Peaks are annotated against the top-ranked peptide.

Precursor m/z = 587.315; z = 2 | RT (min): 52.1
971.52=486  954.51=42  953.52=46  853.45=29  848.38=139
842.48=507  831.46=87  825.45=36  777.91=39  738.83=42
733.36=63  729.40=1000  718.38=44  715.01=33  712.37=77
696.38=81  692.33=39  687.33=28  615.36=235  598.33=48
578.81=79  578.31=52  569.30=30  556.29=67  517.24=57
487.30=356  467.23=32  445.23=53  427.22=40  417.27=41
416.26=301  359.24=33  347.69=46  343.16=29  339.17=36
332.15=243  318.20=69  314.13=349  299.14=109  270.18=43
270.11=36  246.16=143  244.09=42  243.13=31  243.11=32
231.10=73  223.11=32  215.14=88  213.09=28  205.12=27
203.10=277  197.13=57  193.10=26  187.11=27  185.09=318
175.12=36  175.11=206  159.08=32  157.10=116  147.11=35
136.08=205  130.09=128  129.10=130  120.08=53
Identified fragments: 175.12 is y1 +R, 246.16 is y2 +A, 359.24 is y3 +I, 416.26 is y4 +G, 487.30 is y5 +A, 615.36 is y6 +Q, 729.40 is y7 +N, 842.48 is y8 +I, 971.52 is y9 +E, 203.10 is b2 +TT, 332.15 is b3 +E, 445.23 is b4 +I, 687.33 is b6 +NQ, 598.33 is y6-NH3, 712.37 is y7-NH3, 953.52 is y9-H2O, 954.51 is y9-NH3, 185.09 is b2-H2O, 314.13 is b3-H2O, 427.22 is b4-H2O, 175.11 is a2, 578.31 is precursor-H2O^2, 213.09 is internal-TE-H2O, 215.14 is internal-EI-CO, 231.10 is internal-TE, 243.11 is internal-NQ, 243.13 is internal-EI
Candidates:
- TTEINQAGIAR (prob. 99%)
PTMs: none
Elemental formula: C48H84N16O18
Matched intensity: 70%
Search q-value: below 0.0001
From protein: ATP-binding cassette domain-containing protein (ABID13_001541, A0AA41K4Y8)
Protein positions: 72-82
Species: Enterocloster citroniae
Measured neutral mass: 1172.615 Da

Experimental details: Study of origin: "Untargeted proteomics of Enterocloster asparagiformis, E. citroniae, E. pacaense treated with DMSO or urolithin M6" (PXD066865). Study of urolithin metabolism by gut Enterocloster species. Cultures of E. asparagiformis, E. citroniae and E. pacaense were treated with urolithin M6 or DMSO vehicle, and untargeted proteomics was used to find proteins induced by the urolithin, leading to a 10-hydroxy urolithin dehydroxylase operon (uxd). Recorded for this sample: material: cell lysate; treatment: vehicle (DMSO); time: 4 h. Protein digestion was performed with trypsin. The mass spectrometer used for acquisition was Orbitrap Fusion.